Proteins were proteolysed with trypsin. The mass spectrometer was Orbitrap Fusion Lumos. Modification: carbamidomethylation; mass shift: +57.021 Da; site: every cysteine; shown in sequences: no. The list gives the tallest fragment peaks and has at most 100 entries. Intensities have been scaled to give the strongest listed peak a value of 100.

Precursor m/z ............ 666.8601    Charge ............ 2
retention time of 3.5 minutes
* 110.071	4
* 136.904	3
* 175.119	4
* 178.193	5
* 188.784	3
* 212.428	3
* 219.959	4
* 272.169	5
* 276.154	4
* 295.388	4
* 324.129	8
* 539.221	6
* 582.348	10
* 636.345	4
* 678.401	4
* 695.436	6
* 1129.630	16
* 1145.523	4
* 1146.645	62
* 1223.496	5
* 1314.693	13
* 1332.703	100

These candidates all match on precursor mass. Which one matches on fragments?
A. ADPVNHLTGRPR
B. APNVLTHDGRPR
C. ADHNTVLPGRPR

C
Matches among the b and y ions: 3 for A, 2 for B and 7 for C.

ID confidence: 99%
Fragment matches:
- Imm-H, 110.071
- y1, 175.119
- y2, 272.169
- b3, 324.129
- b5, 539.221
- y5, 582.348
- y6-NH3, 678.401
- y6, 695.436
- y10-NH3, 1129.630
- y10, 1146.645
- parent, 1332.703